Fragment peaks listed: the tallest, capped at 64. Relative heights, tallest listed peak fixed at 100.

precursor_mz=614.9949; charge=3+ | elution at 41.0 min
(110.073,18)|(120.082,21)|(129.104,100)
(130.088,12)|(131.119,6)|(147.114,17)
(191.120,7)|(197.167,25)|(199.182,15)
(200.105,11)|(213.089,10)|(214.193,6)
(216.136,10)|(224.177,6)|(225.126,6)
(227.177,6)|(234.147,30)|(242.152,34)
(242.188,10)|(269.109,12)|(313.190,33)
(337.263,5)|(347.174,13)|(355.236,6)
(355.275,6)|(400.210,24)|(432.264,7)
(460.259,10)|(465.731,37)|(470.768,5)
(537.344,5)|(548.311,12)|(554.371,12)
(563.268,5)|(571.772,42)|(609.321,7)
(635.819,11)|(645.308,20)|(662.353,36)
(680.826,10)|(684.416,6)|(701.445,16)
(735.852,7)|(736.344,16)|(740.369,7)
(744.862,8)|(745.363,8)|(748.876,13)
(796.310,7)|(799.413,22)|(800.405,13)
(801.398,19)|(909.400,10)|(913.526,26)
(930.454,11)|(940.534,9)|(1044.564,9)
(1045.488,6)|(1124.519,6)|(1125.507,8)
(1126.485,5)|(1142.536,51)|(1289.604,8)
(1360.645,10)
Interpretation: KILQAFPDMHNSNISK
Reliability: very strong
Monoisotopic mass: 1841.9458 Da | Cleavages seen: 13 of 15 | Neutral mass: 1841.963 Da | Residues whose order the peaks leave open: K1-I2, S12-N13
Identified fragments:
m/z 110.07: Imm-H
m/z 120.08: Imm-F
m/z 129.10: y1-H2O
m/z 130.09: y1-NH3
m/z 147.11: y1
m/z 199.18: internal IL-CO
m/z 200.11: internal QA
m/z 213.09: internal PD
m/z 214.19: a2
m/z 216.14: y2-H2O
m/z 224.18: b2-H2O
m/z 227.18: internal IL
m/z 234.15: y2
m/z 242.15: internal LQ
m/z 242.19: b2
m/z 269.11: internal MH
m/z 313.19: internal LQA
m/z 337.26: b3-H2O
m/z 347.17: internal QAF
m/z 355.24: internal ILQ
m/z 355.28: b3
m/z 400.21: y7^2+
m/z 460.26: internal LQAF
m/z 465.73: y8^2+
m/z 537.34: b5-NH3
m/z 548.31: y5
m/z 554.37: b5
m/z 571.77: y10^2+
m/z 609.32: precursor-NH3^3+
m/z 645.31: y11^2+
m/z 662.35: y6
m/z 680.83: y12^2+
m/z 684.42: b6-NH3
m/z 701.45: b6
m/z 735.85: y13-H2O^2+
m/z 736.34: y13-NH3^2+
m/z 740.37: b13-NH3^2+
m/z 744.86: y13^2+
m/z 745.36: y13^2+ M+1
m/z 748.88: b13^2+
m/z 799.41: y7
m/z 801.40: y14^2+
m/z 913.53: b8
m/z 930.45: y8
m/z 1044.56: b9
m/z 1045.49: y9
m/z 1124.52: y10-H2O
m/z 1125.51: y10-NH3
m/z 1142.54: y10
m/z 1289.60: y11
m/z 1360.65: y12

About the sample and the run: Species sampled: Homo sapiens. Cleavage enzyme: trypsin. For these spectra the fragmentation method was HCD.